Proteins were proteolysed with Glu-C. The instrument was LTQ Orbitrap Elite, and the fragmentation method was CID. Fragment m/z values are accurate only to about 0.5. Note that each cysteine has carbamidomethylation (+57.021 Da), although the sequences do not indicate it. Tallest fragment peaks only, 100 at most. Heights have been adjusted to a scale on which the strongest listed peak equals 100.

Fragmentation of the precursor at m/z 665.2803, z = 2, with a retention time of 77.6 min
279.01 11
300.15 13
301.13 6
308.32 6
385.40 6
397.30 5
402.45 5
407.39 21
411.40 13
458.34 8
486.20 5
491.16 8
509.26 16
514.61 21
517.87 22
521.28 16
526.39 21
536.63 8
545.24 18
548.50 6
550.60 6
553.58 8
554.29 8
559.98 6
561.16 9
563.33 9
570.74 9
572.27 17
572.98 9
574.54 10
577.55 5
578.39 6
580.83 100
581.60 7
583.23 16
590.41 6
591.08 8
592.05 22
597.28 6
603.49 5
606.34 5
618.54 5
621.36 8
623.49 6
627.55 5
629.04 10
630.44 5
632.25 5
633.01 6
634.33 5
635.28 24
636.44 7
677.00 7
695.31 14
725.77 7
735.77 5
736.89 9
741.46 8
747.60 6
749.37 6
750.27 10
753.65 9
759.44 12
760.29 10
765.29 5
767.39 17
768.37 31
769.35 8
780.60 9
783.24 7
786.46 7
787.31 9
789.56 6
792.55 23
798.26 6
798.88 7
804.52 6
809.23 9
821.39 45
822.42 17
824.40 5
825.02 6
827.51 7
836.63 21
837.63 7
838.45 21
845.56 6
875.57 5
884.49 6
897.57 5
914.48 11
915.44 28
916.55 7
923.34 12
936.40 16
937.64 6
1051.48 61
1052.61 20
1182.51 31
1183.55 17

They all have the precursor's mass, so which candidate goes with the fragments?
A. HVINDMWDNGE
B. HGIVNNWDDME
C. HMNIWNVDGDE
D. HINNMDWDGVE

B = HGIVNNWDDME. The matched b and y ions number 3 for A, 16 for B, 2 for C and 3 for D.

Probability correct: 99%
Interpreted peaks: b9 at 1051.48 | b7 at 821.39 | b10 at 1182.51 | b6 at 635.28 | b4 at 407.39 | b9^2 at 526.39 | b9 M+1 at 1052.61 | b7 M+1 at 822.42 | b10 M+1 at 1183.55 | b8 at 936.40 | y4 at 509.26 | b5 at 521.28 | y5 at 695.31 | b7^2 at 411.40 | y7 at 923.34 | y2 at 279.01 | y6 at 809.23 | y4-18 at 491.16 | b6 M+1 at 636.44